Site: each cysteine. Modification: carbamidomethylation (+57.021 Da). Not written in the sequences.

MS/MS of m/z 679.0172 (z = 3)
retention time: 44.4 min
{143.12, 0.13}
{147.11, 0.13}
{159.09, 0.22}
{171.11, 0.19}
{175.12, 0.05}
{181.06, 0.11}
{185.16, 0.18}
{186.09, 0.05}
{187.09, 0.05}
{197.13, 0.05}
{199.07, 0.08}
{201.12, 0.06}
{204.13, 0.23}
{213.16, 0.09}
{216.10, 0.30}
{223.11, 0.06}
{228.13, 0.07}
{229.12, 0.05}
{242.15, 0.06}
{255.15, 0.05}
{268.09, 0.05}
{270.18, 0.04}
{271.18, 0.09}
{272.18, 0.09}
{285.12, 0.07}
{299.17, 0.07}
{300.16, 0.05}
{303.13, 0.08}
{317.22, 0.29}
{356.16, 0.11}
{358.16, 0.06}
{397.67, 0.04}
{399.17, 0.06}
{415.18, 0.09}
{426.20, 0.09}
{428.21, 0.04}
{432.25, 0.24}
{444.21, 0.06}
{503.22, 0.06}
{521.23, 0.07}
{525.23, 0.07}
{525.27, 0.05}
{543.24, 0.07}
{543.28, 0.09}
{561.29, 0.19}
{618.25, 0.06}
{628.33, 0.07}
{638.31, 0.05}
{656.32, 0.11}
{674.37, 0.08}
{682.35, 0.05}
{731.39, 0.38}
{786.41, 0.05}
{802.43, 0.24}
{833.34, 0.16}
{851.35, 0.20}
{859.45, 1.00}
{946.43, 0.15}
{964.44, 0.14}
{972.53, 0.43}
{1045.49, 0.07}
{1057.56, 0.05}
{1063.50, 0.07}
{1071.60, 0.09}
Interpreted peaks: y1 +K (147.11), y2 +G (204.13), y3 +L (317.22), y4 +D (432.25), y5 +E (561.29), y6 +L (674.37), y7 +G (731.39), y8 +A (802.43), y9 +G (859.45), y10 +I (972.53), y11 +V (1071.60), b2 +SQ (216.10), b3 +S (303.13), b5 +AF (521.23), b9 (851.35), b10 +L (964.44), b11 +V (1063.50), y5-H2O (543.28), b2-NH3 (199.07), b3-H2O (285.12), b4-H2O (356.16), b5-H2O (503.22), b9-H2O (833.34), b10-H2O (946.43), b11-H2O (1045.49), internal GL-CO (143.12), internal GL (171.11), internal LV-CO (185.16), internal GAG (186.09), internal DL-CO (201.12), internal LV (213.16), internal GGL (228.13), internal DL (229.12), internal IGA (242.15), internal GLV (270.18), internal IGAG (299.17), internal GLE (300.16), internal LED (358.16), internal GLED (415.18)
Leading candidate: SQSAFSEGGLVIGAGLEDLGK - 99%
Theoretical neutral mass: 2034.0269 Da; Precursor mass error: +1.4 ppm; Intensity explained: 78%; Bonds covered: 15 of 20; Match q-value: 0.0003; Observed mass: 2034.030 Da

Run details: The enzyme used for digestion was trypsin. The instrument in this experiment was Q Exactive; ions were fragmented by HCD.